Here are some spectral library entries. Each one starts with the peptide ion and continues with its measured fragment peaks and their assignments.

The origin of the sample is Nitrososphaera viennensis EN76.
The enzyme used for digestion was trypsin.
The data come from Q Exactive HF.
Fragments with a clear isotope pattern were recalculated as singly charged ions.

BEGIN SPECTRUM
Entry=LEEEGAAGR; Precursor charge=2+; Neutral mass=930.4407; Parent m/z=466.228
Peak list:
70.066 <14%>
72.081 <7%>
74.061 <29%>
84.045 <11%> imm(E-H2O)
84.081 <34%>
86.097 <100%> imm(L/I)
101.071 <4%>
102.055 <17%> imm(E)
110.072 <5%>
119.082 <32%>
129.102 <31%>
130.086 <4%>
147.113 <10%>
158.092 <5%> y1-NH3
158.964 <17%>
175.119 <12%> y1
195.077 <12%>
197.129 <5%>
212.103 <5%>
213.087 <6%>
215.139 <68%> a2
230.113 <20%>
231.097 <4%> internal EE-CO
232.140 <9%> y2
241.082 <10%> internal EE-H2O
243.121 <3%>
243.134 <38%> b2
259.092 <6%> internal EE
278.655 <5%>
298.103 <4%>
303.177 <11%> y3
303.214 <4%>
306.159 <8%>
345.141 <10%>
361.025 <6%>
363.024 <6%>
369.140 <5%>
374.214 <5%> y4
406.242 <6%>
415.249 <4%>
416.297 <4%>
419.243 <7%>
431.236 <48%> y5
433.085 <4%>
457.268 <5%>
457.700 <10%>
458.308 <4%>
487.334 <18%>
496.160 <3%>
542.268 <5%> y6-H2O
555.328 <3%>
560.278 <34%> y6
573.335 <11%>
586.404 <23%>
671.310 <9%> y7-H2O
689.321 <99%> y7
701.430 <61%>
800.355 <9%> y8-H2O
801.465 <4%>
802.465 <8%>
812.462 <18%>
818.363 <27%> y8
877.489 <11%>
930.539 <19%>
END SPECTRUM
Confidence: secure, 99%

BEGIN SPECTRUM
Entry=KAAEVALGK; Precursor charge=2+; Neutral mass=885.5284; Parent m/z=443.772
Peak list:
64.978 <16%>
70.066 <6%>
70.095 <3%>
72.081 <9%> imm(V)
74.486 <4%>
84.081 <100%> imm(K-NH3)
86.097 <32%> imm(L/I)
87.056 <13%>
91.058 <24%>
101.072 <4%>
101.108 <7%> a1
129.102 <85%> y1-H2O
130.086 <9%> y1-NH3
136.076 <11%>
139.757 <4%>
147.113 <14%> y1
149.045 <7%>
153.395 <4%>
155.118 <8%>
158.964 <97%>
167.055 <29%>
175.119 <9%>
178.086 <4%>
183.113 <6%> b2-NH3
186.124 <8%> y2-H2O
200.140 <5%> b2
203.128 <9%>
204.134 <29%> y2
221.085 <9%>
223.107 <64%>
239.095 <33%>
251.103 <7%>
257.492 <4%>
272.123 <4%>
274.187 <6%>
279.116 <4%>
299.062 <8%>
300.155 <4%>
307.868 <7%>
317.218 <11%> y3
341.017 <6%>
342.996 <4%>
350.947 <7%>
359.028 <69%>
368.896 <6%>
371.193 <5%>
388.255 <13%> y4
392.183 <6%>
425.833 <18%>
456.256 <26%>
461.837 <4%>
487.324 <9%> y5
518.256 <5%>
520.254 <11%>
521.256 <17%>
570.326 <7%> b6
571.300 <18%>
631.339 <9%>
635.298 <17%>
687.402 <29%> y7
758.440 <44%> y8
794.488 <4%>
869.504 <25%>
886.534 <46%> precursor
END SPECTRUM
Confidence: secure, 99%

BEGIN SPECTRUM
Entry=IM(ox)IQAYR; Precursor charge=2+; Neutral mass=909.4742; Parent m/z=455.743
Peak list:
69.070 <3%>
70.066 <7%>
72.081 <5%>
74.060 <7%>
84.045 <2%> imm(Q-NH3)
84.081 <11%>
86.097 <100%> imm(L/I)
101.071 <3%> imm(Q)
110.071 <8%>
112.087 <1%> imm(R-NH3)
119.081 <3%>
120.081 <6%>
129.102 <13%>
130.086 <6%>
132.081 <2%>
136.075 <4%> imm(Y)
147.112 <8%>
158.092 <3%> y1-NH3
159.091 <5%>
162.055 <4%>
169.133 <8%>
170.060 <7%>
175.086 <1%>
175.119 <12%> y1
180.101 <51%>
189.066 <3%>
197.128 <12%> b2-CH4SO
230.113 <2%>
233.131 <6%> a2
233.164 <2%>
242.149 <2%> internal IQ
244.099 <7%>
255.145 <3%>
260.197 <1%>
261.126 <24%> b2
279.064 <3%>
302.150 <2%>
313.186 <3%> internal IQA
321.155 <2%> y2-NH3
338.144 <2%>
338.181 <3%> y2
349.208 <2%>
374.212 <5%> b3
392.190 <2%> y3-NH3
399.200 <2%> y6++
409.218 <12%> y3
413.165 <2%>
487.295 <2%>
519.267 <2%> y4-H2O
537.276 <29%> y4
633.356 <4%>
650.360 <83%> y5
660.342 <6%>
671.417 <2%>
672.357 <4%>
680.396 <4%>
706.372 <2%>
733.397 <32%> y6-CH4SO
761.391 <2%>
784.498 <2%>
797.395 <14%> y6
829.455 <3%>
846.481 <17%>
1038.486 <5%>
END SPECTRUM
Confidence: secure, 99%